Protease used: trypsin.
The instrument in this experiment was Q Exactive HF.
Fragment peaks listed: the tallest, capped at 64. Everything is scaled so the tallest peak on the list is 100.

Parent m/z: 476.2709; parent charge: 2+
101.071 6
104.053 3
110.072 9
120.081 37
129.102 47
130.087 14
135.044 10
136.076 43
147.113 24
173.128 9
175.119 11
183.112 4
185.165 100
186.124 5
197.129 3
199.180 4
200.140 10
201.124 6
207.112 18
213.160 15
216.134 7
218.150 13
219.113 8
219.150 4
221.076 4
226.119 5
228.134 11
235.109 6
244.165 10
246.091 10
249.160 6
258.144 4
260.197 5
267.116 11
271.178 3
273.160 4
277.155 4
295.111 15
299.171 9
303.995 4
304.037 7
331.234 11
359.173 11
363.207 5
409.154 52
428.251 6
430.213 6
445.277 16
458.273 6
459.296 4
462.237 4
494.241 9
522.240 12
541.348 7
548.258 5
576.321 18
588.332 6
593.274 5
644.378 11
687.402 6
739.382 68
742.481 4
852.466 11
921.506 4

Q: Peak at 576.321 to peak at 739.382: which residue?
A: The separation is 163.061, consistent with tyrosine (Y) at residue mass 163.063.

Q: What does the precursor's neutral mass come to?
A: Mass (neutral) 950.527 Da, computed as (m/z − 1.00728) × 2.

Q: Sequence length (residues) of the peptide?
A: 8 residues.

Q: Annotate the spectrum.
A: imm(M) 104.053, y1-H2O 129.102, y1-NH3 130.087, imm(Y) 136.076, y1 147.113, a2 185.165, y2-H2O 200.140, y2-NH3 201.124, b2 213.160, y2 218.150, int. NL 228.134, int. MN 246.091, int. IY-CO 249.160, int. YM-CO 267.116, int. IY 277.155, int. YM 295.111, int. NLA 299.171, y3 331.234, int. MNL 359.173, int. YMN 409.154, y4-NH3 428.251, int. MNLA 430.213, y4 445.277, int. IYMN 522.240, y5 576.321, y6 739.382, y7 852.466

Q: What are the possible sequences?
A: VIYMNLAK
Match confidence: confident, 99%

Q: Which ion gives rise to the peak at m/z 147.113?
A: The m/z 147.113 peak is y1, meaning the last residue (K), charge 1+.

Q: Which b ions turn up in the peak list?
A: b2.